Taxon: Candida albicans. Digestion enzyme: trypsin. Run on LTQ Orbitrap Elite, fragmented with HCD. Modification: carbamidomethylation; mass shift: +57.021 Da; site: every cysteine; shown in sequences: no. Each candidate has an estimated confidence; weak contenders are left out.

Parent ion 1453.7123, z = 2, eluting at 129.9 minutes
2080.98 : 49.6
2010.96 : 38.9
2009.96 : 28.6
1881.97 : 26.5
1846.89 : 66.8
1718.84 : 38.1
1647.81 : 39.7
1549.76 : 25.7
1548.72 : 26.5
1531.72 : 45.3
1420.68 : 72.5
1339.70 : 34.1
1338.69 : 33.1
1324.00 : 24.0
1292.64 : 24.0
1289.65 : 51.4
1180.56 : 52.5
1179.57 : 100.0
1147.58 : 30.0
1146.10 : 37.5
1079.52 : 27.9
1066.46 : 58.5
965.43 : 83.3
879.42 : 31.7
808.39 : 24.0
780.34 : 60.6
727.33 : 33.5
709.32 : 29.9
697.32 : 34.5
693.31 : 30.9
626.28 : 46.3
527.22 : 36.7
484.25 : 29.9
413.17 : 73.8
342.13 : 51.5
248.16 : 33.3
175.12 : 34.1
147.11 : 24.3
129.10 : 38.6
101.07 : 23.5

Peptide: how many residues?
29 residues long.

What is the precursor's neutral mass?
2905.410 Da, calculated as (m/z − 1.00728) × 2.

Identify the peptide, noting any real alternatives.
SINPDEAVAYGAAVQGAILTGQSTNDDTK
Confidence in the match: 99%
Close rivals: n/a

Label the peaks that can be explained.
y(1)+ at 147.11, y(2)+ at 248.16, y(6)+ at 693.31, y(7)+ at 780.34, y(9)+ at 965.43, y(10)+ at 1066.46, y(11)+ at 1179.57, y(12)+ at 1292.64, y(14)+ at 1420.68, y(15)+ at 1548.72, y(16)+ at 1647.81, y(17)+ at 1718.84, y(19)+ at 1846.89, y(20)+ at 2009.96, y(21)+ at 2080.98, b(7)+ at 727.33, y(1)-H2O+ at 129.10, y(15)-NH3+ at 1531.72, b(7)-H2O+ at 709.32, b(8)-H2O+ at 808.39, b(9)-H2O+ at 879.42, internal PDE at 342.13, internal PDEA at 413.17, imm(Q) at 101.07, y(20)+ 13C at 2010.96

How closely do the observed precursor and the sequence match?
Compared with the calculated m/z (1453.7043), the error amounts to +5.5 ppm.

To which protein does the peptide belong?
Hsp70 chaperone Ssb (SSB1, Q5A397), residues 365 to 393.

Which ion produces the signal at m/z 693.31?
The signal at m/z 693.31 is annotated y(6)+: the last 6 residues (TNDDTK), charge 1+.